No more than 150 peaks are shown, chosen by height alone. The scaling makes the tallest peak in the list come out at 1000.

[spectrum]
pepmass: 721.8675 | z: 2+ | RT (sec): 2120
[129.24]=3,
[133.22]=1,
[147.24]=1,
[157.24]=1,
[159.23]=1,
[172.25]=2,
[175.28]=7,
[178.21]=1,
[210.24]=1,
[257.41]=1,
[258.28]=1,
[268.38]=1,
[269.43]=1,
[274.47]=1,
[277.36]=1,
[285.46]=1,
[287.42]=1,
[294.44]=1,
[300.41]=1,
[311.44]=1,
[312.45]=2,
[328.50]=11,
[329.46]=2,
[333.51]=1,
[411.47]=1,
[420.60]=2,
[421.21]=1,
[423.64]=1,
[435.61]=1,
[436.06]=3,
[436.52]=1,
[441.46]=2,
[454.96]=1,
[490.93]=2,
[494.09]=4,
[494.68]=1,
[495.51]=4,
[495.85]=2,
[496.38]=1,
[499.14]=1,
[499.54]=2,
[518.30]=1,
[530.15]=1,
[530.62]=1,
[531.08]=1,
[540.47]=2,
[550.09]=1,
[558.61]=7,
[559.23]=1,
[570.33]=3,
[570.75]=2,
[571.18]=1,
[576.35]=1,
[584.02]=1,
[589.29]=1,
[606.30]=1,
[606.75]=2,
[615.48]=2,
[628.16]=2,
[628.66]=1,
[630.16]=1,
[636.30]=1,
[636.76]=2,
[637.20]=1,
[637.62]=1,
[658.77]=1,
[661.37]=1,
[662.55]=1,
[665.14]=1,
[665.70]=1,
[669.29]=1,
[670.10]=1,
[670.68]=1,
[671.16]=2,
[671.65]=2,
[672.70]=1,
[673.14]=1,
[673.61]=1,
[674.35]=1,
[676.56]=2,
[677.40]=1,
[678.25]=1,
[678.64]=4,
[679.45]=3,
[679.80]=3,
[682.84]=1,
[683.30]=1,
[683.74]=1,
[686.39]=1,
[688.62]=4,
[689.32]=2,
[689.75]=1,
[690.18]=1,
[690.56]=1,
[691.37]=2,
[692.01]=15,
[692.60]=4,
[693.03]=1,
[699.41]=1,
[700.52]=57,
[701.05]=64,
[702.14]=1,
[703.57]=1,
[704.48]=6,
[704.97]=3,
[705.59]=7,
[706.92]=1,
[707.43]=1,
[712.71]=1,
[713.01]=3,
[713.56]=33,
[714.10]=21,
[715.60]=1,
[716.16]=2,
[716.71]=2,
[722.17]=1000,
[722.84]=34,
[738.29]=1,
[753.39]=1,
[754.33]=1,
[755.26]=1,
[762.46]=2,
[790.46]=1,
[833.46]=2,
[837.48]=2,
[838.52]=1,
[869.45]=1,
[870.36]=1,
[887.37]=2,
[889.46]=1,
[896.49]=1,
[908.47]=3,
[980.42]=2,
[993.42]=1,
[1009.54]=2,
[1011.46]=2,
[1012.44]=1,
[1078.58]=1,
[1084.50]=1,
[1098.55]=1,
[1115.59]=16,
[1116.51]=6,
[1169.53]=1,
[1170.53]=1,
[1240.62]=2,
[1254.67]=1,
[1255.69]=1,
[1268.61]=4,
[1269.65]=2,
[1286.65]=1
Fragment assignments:
175.28 → y1
705.59 → y6
833.46 → y7
1115.59 → y10
558.61 → y10^2
172.25 → b1
328.50 → b2
837.48 → b7
908.47 → b8
1009.54 → b9
1268.61 → b11
1098.55 → y10-NH3
1254.67 → y11-NH3
838.52 → b7+i
1116.51 → y10+i
1255.69 → y11-NH3+i
1269.65 → b11+i
Putative IDs:
* (carb)-QRPGQQVATC(cam)VR (85%)
Modifications: carbamylation on the N-terminus and carbamidomethylation on C10
Elemental formula: C57H99N23O19S
Mass error: -0.3 ppm
Intensity explained: 5%
Cleavages seen: 8 of 11
Organism: Homo sapiens
Neutral mass: 1441.720 Da

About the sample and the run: The specimen is from Homo sapiens. Proteolytic enzyme: trypsin. MS/MS on Orbitrap Fusion Lumos, fragmentation by HCD. Low-resolution MS/MS; allow 0.5 m/z on fragment masses.